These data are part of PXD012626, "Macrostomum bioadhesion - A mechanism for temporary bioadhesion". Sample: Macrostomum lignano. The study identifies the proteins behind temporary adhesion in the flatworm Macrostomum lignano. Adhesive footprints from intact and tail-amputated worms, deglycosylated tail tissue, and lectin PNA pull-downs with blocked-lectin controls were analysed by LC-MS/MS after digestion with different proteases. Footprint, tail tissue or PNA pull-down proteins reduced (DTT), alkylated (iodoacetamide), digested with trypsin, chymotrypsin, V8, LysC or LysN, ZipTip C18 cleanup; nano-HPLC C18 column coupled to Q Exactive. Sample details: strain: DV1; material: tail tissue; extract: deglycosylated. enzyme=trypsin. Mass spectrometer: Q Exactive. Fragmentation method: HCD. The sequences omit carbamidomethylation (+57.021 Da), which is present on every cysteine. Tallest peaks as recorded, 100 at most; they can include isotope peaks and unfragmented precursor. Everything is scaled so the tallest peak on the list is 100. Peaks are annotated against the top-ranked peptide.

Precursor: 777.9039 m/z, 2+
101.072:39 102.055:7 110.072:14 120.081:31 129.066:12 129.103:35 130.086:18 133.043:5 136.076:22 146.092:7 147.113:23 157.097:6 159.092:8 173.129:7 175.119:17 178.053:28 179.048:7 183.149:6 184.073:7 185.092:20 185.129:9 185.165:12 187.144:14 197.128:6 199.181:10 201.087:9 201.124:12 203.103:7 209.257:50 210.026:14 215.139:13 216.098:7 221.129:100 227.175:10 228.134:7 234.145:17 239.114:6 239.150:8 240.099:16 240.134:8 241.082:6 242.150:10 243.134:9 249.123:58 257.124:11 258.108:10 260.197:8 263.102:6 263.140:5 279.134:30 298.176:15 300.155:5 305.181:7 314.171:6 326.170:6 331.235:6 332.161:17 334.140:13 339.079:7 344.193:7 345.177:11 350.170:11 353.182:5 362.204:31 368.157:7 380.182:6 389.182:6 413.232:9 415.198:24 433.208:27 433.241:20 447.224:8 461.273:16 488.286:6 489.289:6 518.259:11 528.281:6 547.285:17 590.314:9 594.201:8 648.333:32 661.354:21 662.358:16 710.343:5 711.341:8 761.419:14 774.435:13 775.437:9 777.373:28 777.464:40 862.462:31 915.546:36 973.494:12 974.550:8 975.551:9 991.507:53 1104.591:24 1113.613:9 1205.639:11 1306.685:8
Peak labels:
ion	m/z
y1 +K	147.113
y3 +SA	305.181
y4 +G	362.204
y5 +A	433.241
y6 +N	547.285
y7 +T	648.333
y8 +L	761.419
y9 +T	862.462
y10 +E	991.507
y11 +I	1104.591
y12 +T	1205.639
y13 +T	1306.685
b2 +TF	249.123
b3 +T	350.170
y1-H2O	129.103
y1-NH3	130.086
y2-NH3	201.124
y4-H2O	344.193
y4-NH3	345.177
y10-H2O	973.494
b3-H2O	332.161
b4-H2O	433.208
a2	221.129
internal AGS	216.098
E immonium	102.055
F immonium	120.081
Best match: TFTTIETLTNAGSAK [confident, 99%]
Molecular formula: C67H111N17O25; Share of listed intensity explained: 41%; Backbone bonds with an ion: 12 of 14; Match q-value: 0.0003; Neutral mass: 1553.793 Da; Residues whose order the peaks leave open: T1-F2, S13-A14